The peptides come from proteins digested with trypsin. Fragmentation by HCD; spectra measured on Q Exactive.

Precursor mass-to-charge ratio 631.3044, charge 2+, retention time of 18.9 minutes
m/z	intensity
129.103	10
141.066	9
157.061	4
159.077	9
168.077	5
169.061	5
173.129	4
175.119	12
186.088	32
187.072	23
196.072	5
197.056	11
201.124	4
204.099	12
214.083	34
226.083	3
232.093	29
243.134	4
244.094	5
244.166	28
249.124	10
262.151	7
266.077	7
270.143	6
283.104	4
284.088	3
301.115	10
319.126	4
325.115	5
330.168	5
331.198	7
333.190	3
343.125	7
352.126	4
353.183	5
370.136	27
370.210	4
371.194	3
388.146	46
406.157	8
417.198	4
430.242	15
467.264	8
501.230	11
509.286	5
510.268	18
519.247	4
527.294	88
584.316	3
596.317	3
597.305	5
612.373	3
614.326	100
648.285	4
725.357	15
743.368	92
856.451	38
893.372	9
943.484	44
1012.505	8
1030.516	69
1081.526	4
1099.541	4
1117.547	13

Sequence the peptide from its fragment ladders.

The neutral mass of the precursor (m/z 631.3044, 2+) is 1260.594 Da.

The y ladder begins at 19.018 (water plus a proton) and is read from the C-terminus:
y1 175.119: +156.101 = R
y2 262.151: +87.032 = S
y3 333.190: +71.039 = A
y4 430.242: +97.052 = P
y5 527.294: +97.052 = P
y6 614.326: +87.032 = S
y7 743.368: +129.042 = E
y8 856.451: +113.083 = L/I
y9 943.484: +87.033 = S
y10 1030.516: +87.032 = S
y11 1117.547: +87.031 = S
The gap from the last y ion to the whole peptide (MH+) is 144.05, which corresponds to S with the terminal +57.02

b ladder, starting at 1.007 for a proton, read from the N-terminus:
b2 232.093: +231.086 = a gap, perhaps A + C(+57.02)
b3 319.126: +87.033 = S
b4 406.157: +87.031 = S
b5 519.247: +113.090 = L/I
b6 648.285: +129.038 = E

With a calculated mass of 1260.595 Da, (cam)-SSSSLESPPASR is the matched peptide. These steps cannot tell L from I.

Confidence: 85%
Assigned peaks:
141.07	int(AS-H2O)
159.08	int(AS)
173.13	int(SL-CO)
175.12	y1
201.12	int(SL)
204.10	a2
214.08	b2-H2O
232.09	b2
243.13	int(LE)
262.15	y2
301.12	b3-H2O
319.13	b3
330.17	int(SLE)
333.19	y3
353.18	int(SPPA)
388.15	b4-H2O
406.16	b4
417.20	int(SSLE)
430.24	y4
501.23	b5-H2O
509.29	y5-H2O
510.27	y5-NH3
519.25	b5
527.29	y5
596.32	y6-H2O
597.31	y6-NH3
614.33	y6
648.29	b6
725.36	y7-H2O
743.37	y7
856.45	y8
943.48	y9
1012.51	y10-H2O
1030.52	y10
1099.54	y11-H2O
1117.55	y11